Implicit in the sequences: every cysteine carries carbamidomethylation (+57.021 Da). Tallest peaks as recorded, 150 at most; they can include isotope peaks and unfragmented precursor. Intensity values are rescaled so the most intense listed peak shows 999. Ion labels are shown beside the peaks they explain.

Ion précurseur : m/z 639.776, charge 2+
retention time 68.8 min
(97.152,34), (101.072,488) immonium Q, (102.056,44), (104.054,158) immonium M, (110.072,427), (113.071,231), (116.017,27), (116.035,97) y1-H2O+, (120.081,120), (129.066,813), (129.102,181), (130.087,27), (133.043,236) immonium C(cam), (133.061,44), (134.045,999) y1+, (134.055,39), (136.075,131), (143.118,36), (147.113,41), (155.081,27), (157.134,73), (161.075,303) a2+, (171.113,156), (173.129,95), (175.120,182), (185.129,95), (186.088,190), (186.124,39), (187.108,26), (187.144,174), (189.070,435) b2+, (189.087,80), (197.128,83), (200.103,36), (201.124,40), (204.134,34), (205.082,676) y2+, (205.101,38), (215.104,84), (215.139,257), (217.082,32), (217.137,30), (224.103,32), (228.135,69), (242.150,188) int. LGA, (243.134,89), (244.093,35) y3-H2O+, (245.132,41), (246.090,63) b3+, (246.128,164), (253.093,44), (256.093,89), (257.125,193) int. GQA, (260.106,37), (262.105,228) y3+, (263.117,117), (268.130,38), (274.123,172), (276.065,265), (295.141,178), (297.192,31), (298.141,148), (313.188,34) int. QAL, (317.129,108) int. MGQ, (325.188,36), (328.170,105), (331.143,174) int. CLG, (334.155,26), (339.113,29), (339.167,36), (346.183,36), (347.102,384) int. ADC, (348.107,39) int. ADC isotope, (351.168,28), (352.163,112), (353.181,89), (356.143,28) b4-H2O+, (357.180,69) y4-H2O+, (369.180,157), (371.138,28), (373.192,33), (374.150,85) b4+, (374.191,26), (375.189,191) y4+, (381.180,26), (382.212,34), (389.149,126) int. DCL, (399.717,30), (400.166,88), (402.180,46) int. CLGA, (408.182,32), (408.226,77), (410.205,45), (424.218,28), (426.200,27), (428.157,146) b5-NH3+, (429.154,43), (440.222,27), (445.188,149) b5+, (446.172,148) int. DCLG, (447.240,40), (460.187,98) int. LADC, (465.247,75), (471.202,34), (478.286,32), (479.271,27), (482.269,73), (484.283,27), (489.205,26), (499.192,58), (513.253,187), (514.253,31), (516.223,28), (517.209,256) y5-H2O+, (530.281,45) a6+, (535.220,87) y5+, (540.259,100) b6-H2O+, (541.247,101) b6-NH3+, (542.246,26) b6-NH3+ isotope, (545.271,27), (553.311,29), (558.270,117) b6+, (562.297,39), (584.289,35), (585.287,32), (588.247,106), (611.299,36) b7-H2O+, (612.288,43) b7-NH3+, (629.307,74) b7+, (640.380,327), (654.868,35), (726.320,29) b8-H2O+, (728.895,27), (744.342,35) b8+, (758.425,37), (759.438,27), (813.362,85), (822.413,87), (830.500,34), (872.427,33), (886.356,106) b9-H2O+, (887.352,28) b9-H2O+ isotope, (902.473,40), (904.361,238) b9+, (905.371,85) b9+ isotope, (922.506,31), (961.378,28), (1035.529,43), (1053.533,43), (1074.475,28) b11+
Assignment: GMGQALADCLGAD
Probability: 0.99
PTMs: only the fixed ones
Matched intensity: 47%
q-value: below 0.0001
Residues whose order the peaks leave open: G1-M2

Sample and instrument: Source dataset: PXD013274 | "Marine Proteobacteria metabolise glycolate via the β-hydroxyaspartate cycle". Species of origin: Paracoccus denitrificans PD1222. Experimental condition: strain: PD1222; material: cells; time: mid-exponential phase; extract: SDS lysate, tryptic peptides (SP3). Protein digestion was performed with trypsin. Spectra from Q Exactive.